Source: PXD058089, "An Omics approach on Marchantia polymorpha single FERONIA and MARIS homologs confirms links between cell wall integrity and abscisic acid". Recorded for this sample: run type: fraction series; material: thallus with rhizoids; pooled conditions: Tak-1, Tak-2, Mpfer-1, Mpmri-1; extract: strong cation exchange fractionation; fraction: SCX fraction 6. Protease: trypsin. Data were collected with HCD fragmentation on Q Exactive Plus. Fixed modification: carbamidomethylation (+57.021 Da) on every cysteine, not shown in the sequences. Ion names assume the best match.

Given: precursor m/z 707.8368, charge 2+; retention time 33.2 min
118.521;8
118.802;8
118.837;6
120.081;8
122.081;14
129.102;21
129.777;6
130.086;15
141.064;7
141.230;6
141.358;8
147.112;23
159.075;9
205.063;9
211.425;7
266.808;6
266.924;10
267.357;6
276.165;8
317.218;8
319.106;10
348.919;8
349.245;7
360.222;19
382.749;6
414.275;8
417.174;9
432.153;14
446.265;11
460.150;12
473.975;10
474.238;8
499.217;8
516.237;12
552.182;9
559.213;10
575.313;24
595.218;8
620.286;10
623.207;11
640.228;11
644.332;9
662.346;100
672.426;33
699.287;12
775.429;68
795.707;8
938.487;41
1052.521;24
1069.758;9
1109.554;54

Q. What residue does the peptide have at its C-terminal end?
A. Lysine, i.e. K.

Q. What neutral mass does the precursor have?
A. It is 1413.659 Da, since (m/z − 1.00728) × 2 gives that value.

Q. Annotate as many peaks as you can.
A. 147.112 is y1+ | 360.222 is y3+ | 575.313 is y5+ | 662.346 is y6+ | 775.429 is y7+ | 938.487 is y8+ | 1052.521 is y9+ | 1109.554 is y10+ | 159.075 is b2+ | 640.228 is b6+ | 129.102 is y1-H2O+ | 130.086 is y1-NH3+ | 644.332 is y6-H2O+ | 620.286 is y11-NH3++ | 141.064 is b2-H2O+ | 460.150 is b5-NH3+ | 623.207 is b6-NH3+ | 205.063 is M(ox)G internal | 319.106 is M(ox)GN internal

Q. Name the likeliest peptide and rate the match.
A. ASM(ox)GNYISSQNVK
Certainty: 99%

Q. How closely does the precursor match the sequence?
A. The computed m/z is 707.8352; the error is therefore +2.3 ppm.

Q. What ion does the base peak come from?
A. The signal at m/z 662.346 corresponds to y6+, namely the last 6 residues (SSQNVK), charge 1+.

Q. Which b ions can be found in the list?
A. b2 and b6.

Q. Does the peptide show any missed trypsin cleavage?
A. There are none.